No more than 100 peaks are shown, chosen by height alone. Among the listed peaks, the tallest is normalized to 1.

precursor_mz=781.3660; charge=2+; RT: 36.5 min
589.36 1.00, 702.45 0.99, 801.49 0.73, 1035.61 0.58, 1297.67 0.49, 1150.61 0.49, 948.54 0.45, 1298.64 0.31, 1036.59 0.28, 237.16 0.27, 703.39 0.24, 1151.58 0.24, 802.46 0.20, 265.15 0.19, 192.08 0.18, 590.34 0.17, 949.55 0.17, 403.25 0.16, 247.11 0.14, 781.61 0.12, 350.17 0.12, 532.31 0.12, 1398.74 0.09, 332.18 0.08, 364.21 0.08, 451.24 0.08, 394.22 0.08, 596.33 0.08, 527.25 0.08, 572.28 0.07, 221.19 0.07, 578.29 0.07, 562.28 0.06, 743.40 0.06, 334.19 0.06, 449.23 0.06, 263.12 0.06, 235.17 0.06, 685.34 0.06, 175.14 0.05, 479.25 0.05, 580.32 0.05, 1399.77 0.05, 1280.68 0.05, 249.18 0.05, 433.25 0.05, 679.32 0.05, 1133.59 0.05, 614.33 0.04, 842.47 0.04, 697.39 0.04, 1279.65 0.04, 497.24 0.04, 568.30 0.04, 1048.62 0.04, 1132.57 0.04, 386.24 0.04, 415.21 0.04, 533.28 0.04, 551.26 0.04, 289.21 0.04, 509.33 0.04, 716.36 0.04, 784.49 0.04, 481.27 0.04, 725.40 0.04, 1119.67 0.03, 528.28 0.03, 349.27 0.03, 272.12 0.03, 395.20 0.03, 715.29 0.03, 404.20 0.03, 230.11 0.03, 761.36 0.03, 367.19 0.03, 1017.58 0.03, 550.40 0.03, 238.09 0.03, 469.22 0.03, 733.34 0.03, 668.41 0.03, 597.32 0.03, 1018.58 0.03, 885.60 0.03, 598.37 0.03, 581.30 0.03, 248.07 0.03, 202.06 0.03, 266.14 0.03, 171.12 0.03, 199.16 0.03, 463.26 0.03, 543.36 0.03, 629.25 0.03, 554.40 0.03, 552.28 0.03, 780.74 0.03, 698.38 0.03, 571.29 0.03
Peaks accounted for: 175.14: y1 | 237.16: a2 | 247.11: b2-H2O | 265.15: b2 | 289.21: y2 | 386.24: y3-NH3 | 394.22: b3-H2O | 403.25: y3 | 404.20: y3 isotope | 527.25: b4 | 528.28: b4 isotope | 532.31: y4 | 533.28: y4 isotope | 571.29: y5-H2O | 572.28: y5-NH3 | 589.36: y5 | 590.34: y5 isotope | 596.33: b5-H2O | 614.33: b5 | 685.34: y6-NH3 | 702.45: y6 | 703.39: y6 isotope | 733.34: a6 | 743.40: b6-H2O | 761.36: b6 | 784.49: y7-NH3 | 801.49: y7 | 802.46: y7 isotope | 842.47: b7-H2O | 948.54: y8 | 949.55: y8 isotope | 1017.58: y9-H2O | 1035.61: y9 | 1036.59: y9 isotope | 1132.57: y10-H2O | 1133.59: y10-NH3 | 1150.61: y10 | 1151.58: y10 isotope | 1279.65: y11-H2O | 1280.68: y11-NH3 | 1297.67: y11 | 1298.64: y11 isotope | 1398.74: y12 | 1399.77: y12 isotope
Peptide call: YTFDSFVIGENNR (0.99)
Mods: none
Formula: C70H100N18O23
Monoisotopic mass: 1560.7209 Da
Precursor error: -2.2 ppm

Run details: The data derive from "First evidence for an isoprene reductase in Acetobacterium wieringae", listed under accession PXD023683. Recorded for this sample: organism: enrichment culture (Acetobacterium wieringae and Comamonas sp.); material: cells; medium: H2/bicarbonate minimal medium; treatment: no isoprene; time: 10 days. Enzyme: trypsin. Peptides were fragmented with HCD and the spectra were recorded on Orbitrap Fusion Lumos. MS2 resolution: low (0.5 m/z tolerance).